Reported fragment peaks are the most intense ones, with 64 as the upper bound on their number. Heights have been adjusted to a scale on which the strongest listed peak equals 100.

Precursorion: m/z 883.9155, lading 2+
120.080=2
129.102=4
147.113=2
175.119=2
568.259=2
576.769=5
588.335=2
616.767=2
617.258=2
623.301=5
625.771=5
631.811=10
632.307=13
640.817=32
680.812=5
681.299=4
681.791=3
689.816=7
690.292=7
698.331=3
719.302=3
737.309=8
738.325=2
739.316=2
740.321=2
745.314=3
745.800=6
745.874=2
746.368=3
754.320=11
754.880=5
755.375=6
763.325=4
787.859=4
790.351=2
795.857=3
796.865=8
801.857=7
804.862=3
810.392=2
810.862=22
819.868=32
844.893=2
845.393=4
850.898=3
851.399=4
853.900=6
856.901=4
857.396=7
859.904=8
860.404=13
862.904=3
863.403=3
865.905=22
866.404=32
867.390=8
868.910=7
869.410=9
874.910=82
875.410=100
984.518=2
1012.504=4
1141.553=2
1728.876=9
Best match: no reliable match
Measured neutral mass: 1765.816 Da

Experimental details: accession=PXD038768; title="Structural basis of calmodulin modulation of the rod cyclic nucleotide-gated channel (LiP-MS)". The sample was sourced from Bos taurus. Rod outer segments in LiP buffer, calmodulin titration, 5 min proteinase K or water, boiled, deoxycholate, TCEP/iodoacetamide, trypsin/Lys-C, C18 cleanup; Easy-nLC 1200 C18 120 min gradient, Orbitrap Exploris 480, 41-window DIA; pooled DDA for library. The sample: material: rod outer segment membranes. Protease: trypsin. Precursors were fragmented using HCD; instrument: Orbitrap Exploris 480.